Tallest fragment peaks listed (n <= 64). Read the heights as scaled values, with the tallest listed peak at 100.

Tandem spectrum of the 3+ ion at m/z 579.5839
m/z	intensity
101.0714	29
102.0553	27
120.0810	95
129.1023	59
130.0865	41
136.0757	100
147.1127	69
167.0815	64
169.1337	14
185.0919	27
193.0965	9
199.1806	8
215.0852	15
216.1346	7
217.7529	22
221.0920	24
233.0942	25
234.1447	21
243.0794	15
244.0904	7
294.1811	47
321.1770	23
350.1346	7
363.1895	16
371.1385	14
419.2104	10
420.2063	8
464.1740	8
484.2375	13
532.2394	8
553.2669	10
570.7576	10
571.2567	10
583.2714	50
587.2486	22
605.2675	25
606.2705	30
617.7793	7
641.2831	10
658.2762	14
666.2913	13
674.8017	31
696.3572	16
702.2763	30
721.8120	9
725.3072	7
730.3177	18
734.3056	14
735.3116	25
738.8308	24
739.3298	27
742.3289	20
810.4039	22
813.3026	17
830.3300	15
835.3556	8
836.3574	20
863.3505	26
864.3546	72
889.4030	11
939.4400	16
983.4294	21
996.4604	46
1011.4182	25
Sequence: EMQNRTFQDCYSSK [0.99]
Chemical formula: C71H109N21O26S2
Calculated monoisotopic mass: 1735.7294 Da
Bonds covered: 10 of 13
Measured neutral mass: 1735.730 Da
Order not shown by the fragments: E1-M2, R5-F7
Ion assignments:
mz,ion
147.1127,y1
234.1447,y2
321.1770,y3
484.2375,y4
587.2486,y5
702.2763,y6
830.3300,y7
617.7793,y10 2+
674.8017,y11 2+
738.8308,y12 2+
129.1023,y1-H2O
130.0865,y1-NH3
216.1346,y2-H2O
813.3026,y7-NH3
666.2913,y11-NH3 2+
730.3177,y12-NH3 2+
243.0794,b2-H2O
371.1385,b3-H2O
641.2831,b5-H2O
742.3289,b6-H2O
889.4030,b7-H2O
102.0553,a1
233.0942,a2
244.0904,int QD
101.0714,imm Q
120.0810,imm F
136.0757,imm Y
739.3298,y12 2+ M+1

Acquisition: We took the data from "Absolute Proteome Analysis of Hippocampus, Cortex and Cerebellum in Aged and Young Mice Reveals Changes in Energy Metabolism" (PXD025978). The sample analysed here came from Mus musculus. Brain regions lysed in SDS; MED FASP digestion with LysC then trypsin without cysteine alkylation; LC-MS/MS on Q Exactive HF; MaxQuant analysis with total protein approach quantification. The sample: strain: C57BL/10J; extract: SDS lysate, MED FASP LysC and trypsin digest. Proteins were subjected to digestion with trypsin. Instrument: Q Exactive HF, HCD.